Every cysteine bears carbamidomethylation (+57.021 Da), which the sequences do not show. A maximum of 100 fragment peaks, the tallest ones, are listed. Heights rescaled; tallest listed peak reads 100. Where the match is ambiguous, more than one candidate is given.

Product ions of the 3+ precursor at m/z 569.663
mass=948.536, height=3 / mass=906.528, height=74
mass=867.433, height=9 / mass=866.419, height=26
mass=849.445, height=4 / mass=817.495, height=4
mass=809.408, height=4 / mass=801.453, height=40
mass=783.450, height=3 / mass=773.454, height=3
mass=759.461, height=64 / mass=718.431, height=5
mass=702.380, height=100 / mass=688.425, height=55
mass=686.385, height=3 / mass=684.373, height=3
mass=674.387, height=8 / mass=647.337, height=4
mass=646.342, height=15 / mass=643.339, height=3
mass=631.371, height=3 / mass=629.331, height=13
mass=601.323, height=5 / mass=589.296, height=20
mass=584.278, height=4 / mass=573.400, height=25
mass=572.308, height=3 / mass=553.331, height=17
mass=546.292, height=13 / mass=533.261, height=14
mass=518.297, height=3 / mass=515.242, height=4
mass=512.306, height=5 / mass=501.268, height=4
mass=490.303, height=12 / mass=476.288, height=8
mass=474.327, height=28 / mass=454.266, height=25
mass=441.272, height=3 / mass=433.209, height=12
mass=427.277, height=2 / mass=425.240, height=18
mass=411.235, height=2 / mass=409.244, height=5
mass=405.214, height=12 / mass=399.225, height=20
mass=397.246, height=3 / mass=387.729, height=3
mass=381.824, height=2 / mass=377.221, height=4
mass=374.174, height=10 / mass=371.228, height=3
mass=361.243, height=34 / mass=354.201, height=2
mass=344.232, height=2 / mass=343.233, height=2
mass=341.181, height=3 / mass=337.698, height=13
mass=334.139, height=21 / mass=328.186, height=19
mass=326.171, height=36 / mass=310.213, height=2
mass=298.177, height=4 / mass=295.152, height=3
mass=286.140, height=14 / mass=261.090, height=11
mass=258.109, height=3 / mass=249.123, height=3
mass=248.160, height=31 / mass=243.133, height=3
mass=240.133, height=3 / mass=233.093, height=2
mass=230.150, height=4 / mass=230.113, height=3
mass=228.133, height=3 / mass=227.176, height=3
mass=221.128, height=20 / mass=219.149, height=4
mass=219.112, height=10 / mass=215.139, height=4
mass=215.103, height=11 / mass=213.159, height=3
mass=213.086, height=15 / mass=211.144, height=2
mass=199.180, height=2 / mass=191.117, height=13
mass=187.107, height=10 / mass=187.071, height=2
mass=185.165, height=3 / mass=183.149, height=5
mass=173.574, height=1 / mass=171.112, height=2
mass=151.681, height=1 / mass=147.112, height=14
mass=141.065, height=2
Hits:
- TFKPDIVFADVLLTK - 0.99
PTMs: none
Intensity explained: 73%
Cleavages seen: 12 of 14
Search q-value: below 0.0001
Protein's organism: Bdellovibrio bacteriovorus
Measured neutral mass: 1705.967 Da
Annotation: [(147.11, "y1 +K"), (248.16, "y2 +T"), (361.24, "y3 +L"), (474.33, "y4 +L"), (573.40, "y5 +V"), (688.43, "y6 +D"), (759.46, "y7 +A"), (906.53, "y8 +F"), (249.12, "b2 +TF"), (377.22, "b3 +K"), (589.30, "b5 +PD"), (295.15, "b5++"), (702.38, "b6 +I"), (801.45, "b7 +V"), (230.15, "y2-H2O"), (343.23, "y3-H2O"), (371.23, "y7-H2O++"), (684.37, "b6-H2O"), (221.13, "a2"), (674.39, "a6"), (773.45, "a7"), (185.17, "internal-IV-CO"), (187.07, "internal-AD"), (187.11, "internal-DV-CO"), (191.12, "internal-FA-CO"), (199.18, "internal-LL-CO"), (213.09, "internal-PD"), (213.16, "internal-IV"), (215.10, "internal-DV"), (215.14, "internal-LT"), (219.11, "internal-FA"), (227.18, "internal-LL"), (286.14, "internal-ADV"), (326.17, "internal-PDI"), (328.19, "internal-DIV"), (334.14, "internal-FAD"), (341.18, "internal-KPD"), (399.23, "internal-ADVL"), (425.24, "internal-PDIV"), (433.21, "internal-VFAD"), (441.27, "internal-DVLL"), (454.27, "internal-KPDI"), (572.31, "internal-PDIVF"), (643.34, "internal-PDIVFA")]
Another precursor seems to contribute: MEIINLEGYIEQEK (3+, m/z 570.29): b2 261.09, b3 374.17, y5 646.34, y6 809.41, y7 866.42

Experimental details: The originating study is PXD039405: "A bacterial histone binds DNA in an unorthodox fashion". The proteins had been digested by trypsin. Frag. method: HCD.